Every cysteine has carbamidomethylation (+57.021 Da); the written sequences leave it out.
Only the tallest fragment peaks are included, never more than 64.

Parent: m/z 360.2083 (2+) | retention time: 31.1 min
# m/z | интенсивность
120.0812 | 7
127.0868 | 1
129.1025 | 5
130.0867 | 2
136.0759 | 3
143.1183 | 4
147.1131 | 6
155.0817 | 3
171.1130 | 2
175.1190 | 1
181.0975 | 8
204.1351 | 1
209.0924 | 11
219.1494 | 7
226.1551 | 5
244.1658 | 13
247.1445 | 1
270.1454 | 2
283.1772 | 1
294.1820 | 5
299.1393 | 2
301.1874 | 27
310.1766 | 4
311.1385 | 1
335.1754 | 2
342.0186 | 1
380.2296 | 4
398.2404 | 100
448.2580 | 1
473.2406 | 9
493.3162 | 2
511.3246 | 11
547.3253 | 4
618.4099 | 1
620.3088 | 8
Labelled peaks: int PG-CO = 127.0868, y1-H2O = 129.1025, y1-NH3 = 130.0867, y1 = 147.1131, int PG = 155.0817, a2 = 181.0975, b2 = 209.0924, y2-H2O = 226.1551, y2 = 244.1658, y3-H2O = 283.1772, a3 = 294.1820, y3 = 301.1874, y4-H2O = 380.2296, y4 = 398.2404, y5 = 511.3246
What it could be:
1. (pyro)-QPLPGPK (firm)
Mods: cyclisation to pyroglutamate on the N-terminus; Molecular formula: C34H54N8O9; Mass error: +0.9 ppm; Intensity explained: 76%; Residues whose order the peaks leave open: Q1-P2

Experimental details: The sample is from Homo sapiens. The protease here was trypsin. Fragmentation | HCD.